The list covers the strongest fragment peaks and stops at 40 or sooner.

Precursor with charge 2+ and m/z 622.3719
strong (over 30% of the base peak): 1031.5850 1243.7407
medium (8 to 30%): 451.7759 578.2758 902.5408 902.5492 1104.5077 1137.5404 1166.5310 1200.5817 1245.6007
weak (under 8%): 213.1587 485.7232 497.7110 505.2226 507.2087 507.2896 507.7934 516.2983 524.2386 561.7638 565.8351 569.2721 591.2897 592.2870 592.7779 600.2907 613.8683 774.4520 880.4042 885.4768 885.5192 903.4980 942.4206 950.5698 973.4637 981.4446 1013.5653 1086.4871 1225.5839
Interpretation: LVEPLRELFK (good)
Calculated monoisotopic mass: 1242.7336 Da
Mass error: -3.5 ppm
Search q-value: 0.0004
Source protein: GMP synthase [glutamine-hydrolyzing] (guaA, B8GVI7)
Residues: 367-376
Protein's organism: Caulobacter vibrioides
Precursor neutral mass: 1242.729 Da
Fragment annotation:
- 1243.7407: parent
- 1031.5850: y8
- 902.5492: y7
- 451.7759: y7^2+
- 565.8351: y9^2+
- 516.2983: y8^2+
- 507.7934: y8-NH3^2+
- 885.5192: y7-NH3
- 507.2896: y8-H2O^2+
- 950.5698: b8
- 613.8683: parent-NH3^2+
- 1013.5653: y8-H2O
- 213.1587: b2

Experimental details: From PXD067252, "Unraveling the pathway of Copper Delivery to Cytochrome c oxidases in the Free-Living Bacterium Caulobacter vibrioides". Sampled organism(s): Caulobacter vibrioides NA1000. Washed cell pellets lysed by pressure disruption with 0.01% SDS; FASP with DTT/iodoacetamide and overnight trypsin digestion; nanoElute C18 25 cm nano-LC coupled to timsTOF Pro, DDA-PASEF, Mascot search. Sample conditions: strain: NA1000; material: whole cells. Proteolysis: trypsin. Acquisition instrument: timsTOF Pro.